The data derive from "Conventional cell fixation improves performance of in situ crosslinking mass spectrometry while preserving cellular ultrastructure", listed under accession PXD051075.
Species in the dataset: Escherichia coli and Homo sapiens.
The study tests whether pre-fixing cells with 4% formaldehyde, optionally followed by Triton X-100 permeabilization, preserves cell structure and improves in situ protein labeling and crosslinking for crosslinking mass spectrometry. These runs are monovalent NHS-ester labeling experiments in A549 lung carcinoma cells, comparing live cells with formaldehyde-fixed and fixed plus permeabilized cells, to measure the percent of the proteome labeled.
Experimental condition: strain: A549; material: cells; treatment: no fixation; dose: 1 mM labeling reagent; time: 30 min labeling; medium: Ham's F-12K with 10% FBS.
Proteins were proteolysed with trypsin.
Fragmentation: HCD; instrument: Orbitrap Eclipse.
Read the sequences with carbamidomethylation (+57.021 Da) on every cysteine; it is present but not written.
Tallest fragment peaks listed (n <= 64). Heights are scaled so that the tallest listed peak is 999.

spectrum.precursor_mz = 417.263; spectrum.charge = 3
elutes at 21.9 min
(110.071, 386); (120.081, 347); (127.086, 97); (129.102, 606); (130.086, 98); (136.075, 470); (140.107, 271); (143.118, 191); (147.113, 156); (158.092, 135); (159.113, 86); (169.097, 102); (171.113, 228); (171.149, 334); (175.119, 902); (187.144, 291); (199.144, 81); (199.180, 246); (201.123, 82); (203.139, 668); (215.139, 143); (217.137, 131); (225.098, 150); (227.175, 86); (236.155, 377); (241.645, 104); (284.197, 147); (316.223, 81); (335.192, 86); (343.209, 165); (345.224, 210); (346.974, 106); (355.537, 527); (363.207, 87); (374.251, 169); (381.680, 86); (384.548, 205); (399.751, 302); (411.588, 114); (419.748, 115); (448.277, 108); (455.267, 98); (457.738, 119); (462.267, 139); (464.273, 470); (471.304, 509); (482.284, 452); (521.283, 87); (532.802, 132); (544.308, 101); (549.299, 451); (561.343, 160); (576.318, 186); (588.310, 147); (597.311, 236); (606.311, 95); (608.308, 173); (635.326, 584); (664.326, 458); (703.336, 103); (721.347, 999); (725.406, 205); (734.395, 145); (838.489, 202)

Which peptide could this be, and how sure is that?
KGLILKDHGIR
Probability correct: 0.99
Other contenders: nothing close

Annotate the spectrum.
{"y1": 175.119, "y4-H2O": 464.273, "y4": 482.284, "Imm-H": 110.071, "y5": 597.311, "y3": 345.224, "y6": 725.406, "y7": 838.489, "y10 2+": 561.343, "int. GLI": 284.197, "y1-NH3": 158.092, "y7 2+": 419.748, "precursor-NH3 3+": 411.588, "y4 2+": 241.645, "b2-NH3": 169.097, "y6 2+": 363.207}
Likely interfering peptide: LGDSSLSR, charge 2, m/z 417.72; its peaks: b2 171.113, y4 462.267, y5 549.299, y6 664.326, y7 721.347